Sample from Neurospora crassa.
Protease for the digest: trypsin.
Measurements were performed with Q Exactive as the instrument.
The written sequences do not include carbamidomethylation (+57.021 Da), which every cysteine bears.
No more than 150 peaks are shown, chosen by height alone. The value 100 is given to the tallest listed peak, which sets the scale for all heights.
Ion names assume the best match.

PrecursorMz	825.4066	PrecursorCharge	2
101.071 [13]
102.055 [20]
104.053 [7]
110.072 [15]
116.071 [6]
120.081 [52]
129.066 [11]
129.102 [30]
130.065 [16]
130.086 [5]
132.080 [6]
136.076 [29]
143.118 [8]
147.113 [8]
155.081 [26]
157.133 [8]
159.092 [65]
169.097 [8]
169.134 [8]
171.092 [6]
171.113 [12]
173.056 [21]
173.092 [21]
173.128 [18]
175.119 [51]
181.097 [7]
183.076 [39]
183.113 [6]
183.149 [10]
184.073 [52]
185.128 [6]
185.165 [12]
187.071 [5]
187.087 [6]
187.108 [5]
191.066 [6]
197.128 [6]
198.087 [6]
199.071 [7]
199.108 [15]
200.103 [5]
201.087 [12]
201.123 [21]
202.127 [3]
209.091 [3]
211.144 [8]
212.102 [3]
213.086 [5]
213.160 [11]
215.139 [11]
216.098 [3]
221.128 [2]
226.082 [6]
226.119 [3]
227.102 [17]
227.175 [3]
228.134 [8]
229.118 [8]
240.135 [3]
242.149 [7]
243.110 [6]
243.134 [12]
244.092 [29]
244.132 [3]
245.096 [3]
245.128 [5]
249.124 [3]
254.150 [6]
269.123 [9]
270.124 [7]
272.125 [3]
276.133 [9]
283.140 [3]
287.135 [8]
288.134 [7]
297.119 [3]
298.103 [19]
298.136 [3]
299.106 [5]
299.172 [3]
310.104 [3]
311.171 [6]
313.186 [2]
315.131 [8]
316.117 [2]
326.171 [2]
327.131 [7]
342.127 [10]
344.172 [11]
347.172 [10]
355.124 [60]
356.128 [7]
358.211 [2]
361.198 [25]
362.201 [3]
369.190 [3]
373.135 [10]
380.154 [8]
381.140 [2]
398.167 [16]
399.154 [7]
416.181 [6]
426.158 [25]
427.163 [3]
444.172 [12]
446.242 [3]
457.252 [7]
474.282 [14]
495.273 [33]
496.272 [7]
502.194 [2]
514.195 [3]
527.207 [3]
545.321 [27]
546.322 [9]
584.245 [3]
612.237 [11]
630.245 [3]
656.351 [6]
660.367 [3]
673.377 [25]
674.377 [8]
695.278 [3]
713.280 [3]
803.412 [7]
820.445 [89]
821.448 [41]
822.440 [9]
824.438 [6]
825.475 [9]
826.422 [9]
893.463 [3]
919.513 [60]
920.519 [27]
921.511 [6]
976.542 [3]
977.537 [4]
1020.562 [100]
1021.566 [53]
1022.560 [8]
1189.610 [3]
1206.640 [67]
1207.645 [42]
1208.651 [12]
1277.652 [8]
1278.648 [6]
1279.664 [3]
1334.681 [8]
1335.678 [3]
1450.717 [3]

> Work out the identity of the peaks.
y1 +R = 175.12, y2 +W = 361.20, y3 +L = 474.28, y4 +A = 545.32, y5 +Q = 673.38, y6 +F = 820.45, y7 +V = 919.51, y8 +T = 1020.56, y9 +W = 1206.64, b2 +EA = 201.09, b3 +D = 316.12, b4 +G = 373.14, b5 +A = 444.17, b6 +W = 630.25, y2-NH3 = 344.17, y3-NH3 = 457.25, y5-NH3 = 656.35, y6-NH3 = 803.41, y9-NH3 = 1189.61, b2-H2O = 183.08, b3-H2O = 298.10, b4-H2O = 355.12, b5-H2O = 426.16, b6-H2O = 612.24, a1 = 102.06, a2 = 173.09, internal-GA = 129.07, internal-AL-CO = 157.13, internal-DG = 173.06, internal-TV-CO = 173.13, internal-TV-H2O = 183.11, internal-AL = 185.13, internal-AD = 187.07, internal-QA = 200.10, internal-TV = 201.12, internal-ADG = 244.09, internal-WT-H2O = 270.12, internal-FQ = 276.13, internal-WT = 288.13, internal-QAL = 313.19, internal-ADGA = 315.13, internal-FQA = 347.17, internal-VFQA = 446.24, immonium Q = 101.07, immonium F = 120.08, immonium W = 159.09, internal-TV 13C = 202.13, internal-ADG 13C = 245.10, b3-H2O 13C = 299.11, b4-H2O 13C = 356.13, y2 13C = 362.20, b5-H2O 13C = 427.16, y4 13C = 546.32, y5 13C = 674.38, y6 13C = 821.45, y7 13C = 920.52, y8 13C = 1021.57, y9 13C = 1207.65, y9 13C2 = 1208.65

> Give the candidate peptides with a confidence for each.
EADGAWTVFQALWR, 0.99

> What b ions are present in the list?
b2, b3, b4, b5 and b6.

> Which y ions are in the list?
y1, y2, y3, y4, y5, y6, y7, y8 and y9.